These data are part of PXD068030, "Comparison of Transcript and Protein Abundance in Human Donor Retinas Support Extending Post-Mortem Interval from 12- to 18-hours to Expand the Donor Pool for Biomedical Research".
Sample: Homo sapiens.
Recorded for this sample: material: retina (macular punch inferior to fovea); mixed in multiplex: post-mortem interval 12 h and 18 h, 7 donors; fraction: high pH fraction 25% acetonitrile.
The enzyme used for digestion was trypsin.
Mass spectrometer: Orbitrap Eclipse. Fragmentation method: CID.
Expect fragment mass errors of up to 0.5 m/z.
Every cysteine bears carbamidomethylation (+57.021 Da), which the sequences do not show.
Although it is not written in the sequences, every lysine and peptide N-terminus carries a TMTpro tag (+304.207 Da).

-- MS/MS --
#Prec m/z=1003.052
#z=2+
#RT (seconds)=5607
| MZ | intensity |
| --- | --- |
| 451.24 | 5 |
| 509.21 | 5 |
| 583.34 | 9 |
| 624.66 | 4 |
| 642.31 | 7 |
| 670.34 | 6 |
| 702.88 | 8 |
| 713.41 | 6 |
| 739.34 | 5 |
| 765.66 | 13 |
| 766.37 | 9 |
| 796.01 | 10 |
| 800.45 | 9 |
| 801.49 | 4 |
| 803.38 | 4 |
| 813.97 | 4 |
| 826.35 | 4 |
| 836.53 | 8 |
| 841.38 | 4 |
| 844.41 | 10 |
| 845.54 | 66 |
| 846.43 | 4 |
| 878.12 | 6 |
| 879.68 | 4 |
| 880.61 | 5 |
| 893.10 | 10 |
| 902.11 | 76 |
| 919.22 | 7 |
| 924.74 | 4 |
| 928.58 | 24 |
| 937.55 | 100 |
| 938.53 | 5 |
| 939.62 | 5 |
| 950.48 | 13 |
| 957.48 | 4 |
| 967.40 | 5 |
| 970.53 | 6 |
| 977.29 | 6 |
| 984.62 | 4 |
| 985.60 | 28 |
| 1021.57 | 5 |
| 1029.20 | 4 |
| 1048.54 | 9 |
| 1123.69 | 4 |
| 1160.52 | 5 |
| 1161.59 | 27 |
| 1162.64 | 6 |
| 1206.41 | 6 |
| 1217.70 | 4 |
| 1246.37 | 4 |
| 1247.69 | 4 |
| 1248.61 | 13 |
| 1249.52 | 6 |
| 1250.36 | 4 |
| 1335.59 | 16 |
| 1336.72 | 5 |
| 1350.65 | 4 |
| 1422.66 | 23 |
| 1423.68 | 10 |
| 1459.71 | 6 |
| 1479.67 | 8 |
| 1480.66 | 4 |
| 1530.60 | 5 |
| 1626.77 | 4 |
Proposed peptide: GLGQECVLSSSPAVLAL
Confidence: fairly high, 90%
Chemical formula: C81[13C]7H150N20[15N]2O28S
Theoretical neutral mass: 2004.0886 Da
Intensity explained: 23%
Bond coverage: 5 of 16
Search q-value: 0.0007
Stretches of unproven order: G1-V7, P12-L17
Fragment annotation:
m/z 583.34: y6
m/z 642.31: b4-H2O
m/z 670.34: y7
m/z 739.34: y8-H2O
m/z 826.35: y9-H2O
m/z 844.41: y9
m/z 957.48: y10
m/z 1048.54: b7
m/z 1161.59: b8
m/z 1162.64: b8 iso1
m/z 1248.61: b9
m/z 1249.52: b9 iso1
m/z 1335.59: b10
m/z 1336.72: b10 iso1
m/z 1422.66: b11
m/z 1423.68: b11 iso1
m/z 1626.77: y16-NH3